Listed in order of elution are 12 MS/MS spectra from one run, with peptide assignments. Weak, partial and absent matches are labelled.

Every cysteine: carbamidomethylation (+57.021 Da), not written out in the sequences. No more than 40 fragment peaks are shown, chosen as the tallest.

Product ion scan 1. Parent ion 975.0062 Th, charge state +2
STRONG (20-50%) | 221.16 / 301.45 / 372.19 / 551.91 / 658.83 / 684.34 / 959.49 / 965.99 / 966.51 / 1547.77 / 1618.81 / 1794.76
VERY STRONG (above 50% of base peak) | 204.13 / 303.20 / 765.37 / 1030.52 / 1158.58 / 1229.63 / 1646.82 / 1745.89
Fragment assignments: 204.13 y2 +GK | 303.20 y3 +V | 959.49 b10 | 1030.52 b11 +A | 1158.58 b13 +GA | 1229.63 b14 +A | 658.83 b15(2+) +S | 1547.77 b18 +SGS | 1646.82 b19 +V | 1745.89 b20 +V | 765.37 b18-18(2+) | 1618.81 a19 | 965.99 prec-18(2+) | 966.51 prec-17(2+)
Putative peptide: SGATRVNTATAGAASSGSVVGK (0.90)
Calculated mass: 1947.9974 Da | Protein: Putative dihydrolipoamide acetyltransferase (C3747_222g97, A0A2V2VRW9) | Taxon: Trypanosoma cruzi | Order taken from the database: S1-T10, G12-A13, S16-S18, G21-K22

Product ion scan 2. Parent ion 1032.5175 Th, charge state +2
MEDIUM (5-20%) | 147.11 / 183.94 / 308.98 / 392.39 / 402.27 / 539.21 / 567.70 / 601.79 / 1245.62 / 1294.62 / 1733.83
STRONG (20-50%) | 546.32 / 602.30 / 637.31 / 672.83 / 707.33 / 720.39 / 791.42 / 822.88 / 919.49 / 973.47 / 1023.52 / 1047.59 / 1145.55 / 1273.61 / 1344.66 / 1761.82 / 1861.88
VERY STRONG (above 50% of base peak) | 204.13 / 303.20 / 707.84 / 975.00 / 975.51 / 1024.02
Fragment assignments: 147.11 y1 +K | 204.13 y2 +G | 303.20 y3 +V | 402.27 y4 +V | 546.32 y6 +GS | 720.39 y8 +SS | 791.42 y9 +A | 919.49 y11 +GA | 975.00 y22(2+) | 973.47 b10 | 1145.55 b12 +TA | 601.79 b13(2+) +G | 1273.61 b14 +A | 637.31 b14(2+) | 1344.66 b15 +A | 672.83 b15(2+) | 1761.82 b20 | 1245.62 y15-18 | 707.33 b16-18(2+) | 707.84 b16-17(2+) | 822.88 b19-18(2+) | 1733.83 a20 | 1023.52 prec-18(2+) | 1024.02 prec-17(2+) | 602.30 b13(2+)+i | 975.51 y22(2+)+i
Putative peptide: N[+0.9840]SGATRVNTATAGAASSGSVVGK (0.80); or NSGATRVN[+0.9840]TATAGAASSGSVVGK (0.15)
The doubt is over which residue is modified.
Protein: Putative dihydrolipoamide acetyltransferase (C3747_222g97, A0A2V2VRW9) | Taxon: Trypanosoma cruzi

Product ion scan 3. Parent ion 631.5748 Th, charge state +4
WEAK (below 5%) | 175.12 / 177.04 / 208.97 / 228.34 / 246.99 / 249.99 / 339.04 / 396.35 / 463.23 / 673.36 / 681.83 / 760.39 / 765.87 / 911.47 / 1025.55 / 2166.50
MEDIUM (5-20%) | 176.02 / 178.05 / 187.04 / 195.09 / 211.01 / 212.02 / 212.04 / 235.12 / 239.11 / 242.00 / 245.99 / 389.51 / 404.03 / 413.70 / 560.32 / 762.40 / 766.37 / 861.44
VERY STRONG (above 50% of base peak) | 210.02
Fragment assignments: 175.12 y1 +R | 560.32 y4 +QKE | 760.39 y6 +EA | 861.44 y7 +T | 673.36 y12(2+) | 911.47 y16(2+) | 239.11 b2 +TH | 681.83 b12(2+) | 765.87 b14-18(2+) | 766.37 b14-17(2+) | 463.23 int(PHLD)
Putative peptide: THPHLDPEHIANVSLTEAQKER as its M+1 isotope (0.90)
Calculated mass: 2521.2673 Da | Order taken from the database: T1-H2, P3-D6, P7-I10, A11-N12, V13-L15, E17-A18, Q19-E21

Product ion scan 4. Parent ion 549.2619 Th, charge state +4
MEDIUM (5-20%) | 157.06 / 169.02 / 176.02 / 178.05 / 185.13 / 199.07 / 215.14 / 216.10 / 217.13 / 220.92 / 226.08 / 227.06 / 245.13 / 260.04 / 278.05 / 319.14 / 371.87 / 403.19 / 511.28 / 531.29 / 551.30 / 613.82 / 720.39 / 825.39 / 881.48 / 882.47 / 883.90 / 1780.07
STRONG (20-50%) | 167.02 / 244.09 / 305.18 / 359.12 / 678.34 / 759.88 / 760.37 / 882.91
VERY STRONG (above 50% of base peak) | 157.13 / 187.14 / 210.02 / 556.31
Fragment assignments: 511.28 y4 | 556.31 y9(2+) | 613.82 y10(2+) +D | 678.34 y11(2+) +E | 759.88 y12(2+) +Y | 825.39 y13(2+) +M | 882.91 y14(2+) +D | 185.13 b2 +AI | 157.13 a2 | 359.12 int(NED) | 760.37 y12(2+)+i
Putative peptide: AINEDMYEDPFRTVHQAR as its M+2 isotope (0.90)
Calculated mass: 2191.0117 Da | Order taken from the database: A1-I2, N3-E4, P10-V14, H15-R18

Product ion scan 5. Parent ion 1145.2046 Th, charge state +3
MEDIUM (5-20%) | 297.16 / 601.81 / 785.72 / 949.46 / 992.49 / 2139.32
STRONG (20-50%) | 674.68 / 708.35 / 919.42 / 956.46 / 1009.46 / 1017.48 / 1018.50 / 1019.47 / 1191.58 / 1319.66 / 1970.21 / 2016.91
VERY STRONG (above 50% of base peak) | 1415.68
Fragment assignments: 919.42 y8 | 1018.50 y9 +V | 1415.68 y13 | 708.35 y13(2+) | 1009.46 b18(2+) | 297.16 int(APQ)
Putative peptide: AIAKHN[+0.9840]SDALDCYVWSNAPQATVSNNVDNTR as its M+1 isotope (0.35); or AIAKHNSDALDCYVWSNAPQATVSNNVDNTR as its M+2 isotope (0.10); or AIAKHNSDALDCYVWSN[+0.9840]APQATVSNNVDNTR as its M+1 isotope (0.10)
The 1 Da shift has two readings: isotope or deamidation.

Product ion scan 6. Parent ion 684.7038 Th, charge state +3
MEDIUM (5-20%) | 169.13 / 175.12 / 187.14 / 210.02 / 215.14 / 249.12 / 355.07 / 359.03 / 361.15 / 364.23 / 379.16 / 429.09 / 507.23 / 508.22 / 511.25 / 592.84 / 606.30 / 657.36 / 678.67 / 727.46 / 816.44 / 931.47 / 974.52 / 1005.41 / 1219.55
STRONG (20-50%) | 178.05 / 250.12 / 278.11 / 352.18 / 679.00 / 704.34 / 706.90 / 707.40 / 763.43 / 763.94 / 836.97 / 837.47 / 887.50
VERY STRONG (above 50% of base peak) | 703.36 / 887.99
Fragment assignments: 175.12 y1 +R | 727.46 y6 | 364.23 y6(2+) | 592.84 y10(2+) | 657.36 y11(2+) +E | 706.90 y12(2+) +V | 763.43 y13(2+) +I | 836.97 y14(2+) +F | 887.50 y15(2+) +T | 278.11 b2 +NY | 379.16 b3 +T | 361.15 b3-18 | 508.22 b4-18 | 250.12 a2 | 707.40 y12(2+)+i | 763.94 y13(2+)+i | 837.47 y14(2+)+i | 887.99 y15(2+)+i
Putative peptide: NYTFIVEKDVDLVSRPR as its M+1 isotope (0.99)
Calculated mass: 2050.0847 Da | Order taken from the database: N1-Y2, K8-D11, L12-P16

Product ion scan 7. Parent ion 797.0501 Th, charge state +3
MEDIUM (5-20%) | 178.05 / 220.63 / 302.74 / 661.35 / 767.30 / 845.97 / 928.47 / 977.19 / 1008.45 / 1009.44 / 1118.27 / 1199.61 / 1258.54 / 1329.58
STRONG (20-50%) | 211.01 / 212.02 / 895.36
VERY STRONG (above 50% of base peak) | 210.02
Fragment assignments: 767.30 y6 | 895.36 y7 +Q | 1008.45 y8 +L | 1258.54 y10 +SY | 1329.58 y11 +A | 661.35 b7 | 928.47 b10-18 | 1199.61 b13-18
Putative peptide: YVRGAGGPSTLASYLQDTESCR as its M+1 isotope (0.90)
Calculated mass: 2387.1176 Da | Order taken from the database: Y1-G7, P8-L11, S13-Y14, D17-R22

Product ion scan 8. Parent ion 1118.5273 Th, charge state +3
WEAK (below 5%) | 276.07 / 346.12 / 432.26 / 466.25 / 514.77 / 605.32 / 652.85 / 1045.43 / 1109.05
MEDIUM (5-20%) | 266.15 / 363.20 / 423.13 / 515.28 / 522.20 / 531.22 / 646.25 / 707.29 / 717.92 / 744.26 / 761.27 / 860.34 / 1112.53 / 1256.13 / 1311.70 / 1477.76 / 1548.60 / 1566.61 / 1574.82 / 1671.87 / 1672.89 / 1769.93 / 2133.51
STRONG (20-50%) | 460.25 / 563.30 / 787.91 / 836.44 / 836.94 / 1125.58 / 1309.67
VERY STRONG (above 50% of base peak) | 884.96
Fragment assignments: 276.07 b2 +CD | 423.13 b3 +F | 522.20 b4 +V | 707.29 b6 +GQ | 1566.61 b14 | 466.25 y11-18(2+) | 514.77 y12-18(2+) | 1125.58 y13-18 | 563.30 y13-18(2+) | 1309.67 y15-18 | 1477.76 y17-18 | 1574.82 y18-18 | 787.91 y18-18(2+) | 1671.87 y19-18 | 836.44 y19-18(2+) | 836.94 y19-17(2+) | 1769.93 y20-17 | 884.96 y20-18(2+) | 1548.60 b14-18 | 266.15 int(PPA) | 363.20 int(PPPA) | 460.25 int(PPPPA) | 531.22 int(PGFND) | 515.28 y12-18(2+)+i
Putative peptide: CDFVGQPGFNDDDVPPPPAPSPPSSAASAAVSAK as its M+1 isotope (0.60)

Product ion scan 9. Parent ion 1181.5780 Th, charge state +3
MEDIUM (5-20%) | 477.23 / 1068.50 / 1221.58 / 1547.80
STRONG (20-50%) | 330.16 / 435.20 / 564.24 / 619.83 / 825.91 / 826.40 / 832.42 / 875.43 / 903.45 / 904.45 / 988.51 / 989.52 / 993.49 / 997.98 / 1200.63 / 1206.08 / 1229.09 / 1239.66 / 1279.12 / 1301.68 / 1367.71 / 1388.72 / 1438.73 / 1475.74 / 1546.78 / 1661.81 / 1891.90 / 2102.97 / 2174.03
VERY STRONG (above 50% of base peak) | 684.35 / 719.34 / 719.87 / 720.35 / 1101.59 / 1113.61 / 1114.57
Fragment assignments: 719.34 y7 | 832.42 y8 +I | 903.45 y9 +A | 1113.61 y11 +PL | 1200.63 y12 +S | 1301.68 y13 +T | 1388.72 y14 +S | 1475.74 y15 +S | 1546.78 y16 +A | 1661.81 y17 +D | 2102.97 y21 | 2174.03 y22 +A | 435.20 b3 +RYD | 564.24 b4 +E | 875.43 b7 +PLT | 988.51 b8 +L | 1101.59 b9 +L | 619.83 b10(2+) +H | 1367.71 b11 +E | 684.35 b11(2+) | 1438.73 b12 +A | 719.87 b12(2+) | 825.91 b14(2+) +PD | 997.98 b17(2+) +TQD | 1068.50 b19-17(2+) | 904.45 y9+i | 989.52 b8+i
Putative peptide: RYDEPLTLLHEAPDTQDASSTSPLAIGSQQGSR as its M+2 isotope (0.98)
Calculated mass: 3539.7128 Da | Order taken from the database: R1-D3, P5-T7, P13-D14, T15-Q16, P23-L24, G27-R33

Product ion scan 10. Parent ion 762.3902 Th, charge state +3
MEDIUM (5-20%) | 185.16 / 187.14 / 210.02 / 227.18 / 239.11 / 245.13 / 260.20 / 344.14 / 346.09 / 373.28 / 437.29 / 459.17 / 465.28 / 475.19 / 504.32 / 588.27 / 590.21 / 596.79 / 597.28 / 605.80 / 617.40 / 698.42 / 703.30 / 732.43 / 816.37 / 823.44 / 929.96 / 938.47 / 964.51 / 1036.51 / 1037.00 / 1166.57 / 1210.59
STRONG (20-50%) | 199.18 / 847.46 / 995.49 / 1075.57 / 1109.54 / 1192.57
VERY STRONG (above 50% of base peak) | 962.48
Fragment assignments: 698.42 y6 | 1036.51 y18(2+) | 185.16 a2
Putative peptide: LVDVECVDRASQVDPLEALR as its M+1 isotope (0.30); or LVDVECVDRASQ[+0.9840]VDPLEALR (0.15)
The 1 Da shift has two readings: isotope or deamidation.

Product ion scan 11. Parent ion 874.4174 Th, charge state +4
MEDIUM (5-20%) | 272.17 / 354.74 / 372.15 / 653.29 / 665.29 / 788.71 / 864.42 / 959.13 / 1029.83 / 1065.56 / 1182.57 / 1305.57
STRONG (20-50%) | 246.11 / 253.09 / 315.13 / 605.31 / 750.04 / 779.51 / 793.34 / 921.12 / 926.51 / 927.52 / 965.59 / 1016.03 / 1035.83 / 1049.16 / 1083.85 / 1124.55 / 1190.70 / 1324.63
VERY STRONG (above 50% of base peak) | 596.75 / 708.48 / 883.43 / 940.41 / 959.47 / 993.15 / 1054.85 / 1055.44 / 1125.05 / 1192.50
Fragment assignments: 665.29 y6 | 793.34 y7 +Q | 940.41 y8 +F | 1055.44 y9 +D | 1192.50 y10 +H | 596.75 y10(2+) | 1305.57 y11 +I | 653.29 y11(2+) | 1124.55 y19(2+) | 750.04 y19(3+) | 959.13 y25(3+) | 246.11 b3 +SGT | 315.13 b4-18 | 372.15 b5-18 | 959.47 y25(3+)+i | 1125.05 y19(2+)+i
Putative peptide: SGTSGQTDLGNIDPVRAQMFLIHDFQMGNMGR as its M+1 isotope (0.75); or SGTSGQTDLGN[+0.9840]IDPVRAQMFLIHDFQMGNMGR (0.10)
The 1 Da shift has two readings: isotope or deamidation.

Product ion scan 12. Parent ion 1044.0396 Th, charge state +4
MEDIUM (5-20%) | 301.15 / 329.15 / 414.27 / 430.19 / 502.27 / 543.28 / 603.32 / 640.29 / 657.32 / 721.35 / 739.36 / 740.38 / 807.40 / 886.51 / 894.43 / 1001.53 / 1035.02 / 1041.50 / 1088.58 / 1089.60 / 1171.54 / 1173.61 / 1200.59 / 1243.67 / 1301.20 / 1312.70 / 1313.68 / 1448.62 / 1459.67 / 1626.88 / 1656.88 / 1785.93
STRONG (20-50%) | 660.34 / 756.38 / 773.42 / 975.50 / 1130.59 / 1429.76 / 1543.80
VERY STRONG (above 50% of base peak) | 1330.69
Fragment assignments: 414.27 y4 | 975.50 y9 | 1088.58 y10 +I | 1301.20 y23(2+) | 721.35 b6 | 1171.54 b9 +YTW
Putative peptide: MQLNHPYTWVSTLPESCVSKIKEELLIPEGFMPLGK as its M+1 isotope (0.60)

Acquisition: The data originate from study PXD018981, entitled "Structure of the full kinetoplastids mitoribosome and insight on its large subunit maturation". The study covers Leishmania tarentolae and Trypanosoma cruzi cruzi. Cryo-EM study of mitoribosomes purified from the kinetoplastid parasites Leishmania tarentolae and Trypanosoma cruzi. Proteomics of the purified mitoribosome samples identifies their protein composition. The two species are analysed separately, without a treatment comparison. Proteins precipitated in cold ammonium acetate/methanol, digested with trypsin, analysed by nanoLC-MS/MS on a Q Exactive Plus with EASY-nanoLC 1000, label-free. Protease for the digest: trypsin.